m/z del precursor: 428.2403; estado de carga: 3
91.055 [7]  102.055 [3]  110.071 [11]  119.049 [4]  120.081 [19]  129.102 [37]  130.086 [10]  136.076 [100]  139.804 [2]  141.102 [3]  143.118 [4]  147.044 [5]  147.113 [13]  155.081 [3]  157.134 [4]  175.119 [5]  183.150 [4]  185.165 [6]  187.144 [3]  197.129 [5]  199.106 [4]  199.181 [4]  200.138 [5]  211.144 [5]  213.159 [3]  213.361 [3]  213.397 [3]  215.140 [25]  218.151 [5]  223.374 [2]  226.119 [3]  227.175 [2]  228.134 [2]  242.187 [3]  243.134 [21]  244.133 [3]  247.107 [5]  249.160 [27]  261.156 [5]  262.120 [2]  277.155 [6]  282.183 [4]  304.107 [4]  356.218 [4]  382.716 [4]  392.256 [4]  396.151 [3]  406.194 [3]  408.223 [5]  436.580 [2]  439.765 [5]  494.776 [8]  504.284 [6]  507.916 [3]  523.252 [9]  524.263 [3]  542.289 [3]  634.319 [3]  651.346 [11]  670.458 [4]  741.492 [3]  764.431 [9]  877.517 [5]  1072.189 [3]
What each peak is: 147.11 is y1 +K, 261.16 is y2 +N, 408.22 is y3 +F, 523.25 is y4 +D, 651.35 is y5 +K, 764.43 is y6 +I, 382.72 is y6++, 877.52 is y7 +I, 277.16 is b2 +YL, 406.19 is b3 +E, 129.10 is y1-H2O, 130.09 is y1-NH3, 634.32 is y5-NH3, 494.78 is y8-H2O++, 249.16 is a2, 199.18 is int II-CO, 215.14 is int LE-CO, 227.18 is int II, 242.19 is int IK, 243.13 is int LE, 262.12 is int FN, 356.22 is int LEI, 504.28 is int IKDF, 102.06 is E immonium, 120.08 is F immonium, 136.08 is Y immonium
First choice: YLEIIKDFNK
Match confidence: 0.99
Modified residues: none; Molecular formula: C61H95N13O17; Monoisotopic mass: 1281.6969 Da; Error: +1.7 ppm; Bonds covered: 8 of 9; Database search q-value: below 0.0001; Precursor neutral mass: 1281.699 Da

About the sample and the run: Organism of origin: Maribacter sp. MAR_2009_72. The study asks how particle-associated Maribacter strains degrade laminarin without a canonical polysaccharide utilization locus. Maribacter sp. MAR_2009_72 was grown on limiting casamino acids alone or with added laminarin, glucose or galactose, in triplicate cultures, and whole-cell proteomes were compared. Sample conditions: strain: MAR_2009_72 (DSM 29384); material: cells; medium: HaHa_100V with 0.3 g/L casamino acids; treatment: galactose; dose: 2 g/L; time: harvest at OD600 0.25. Proteolysis was carried out with trypsin. For these measurements the instrument was Q Exactive HF and fragmentation was done by HCD.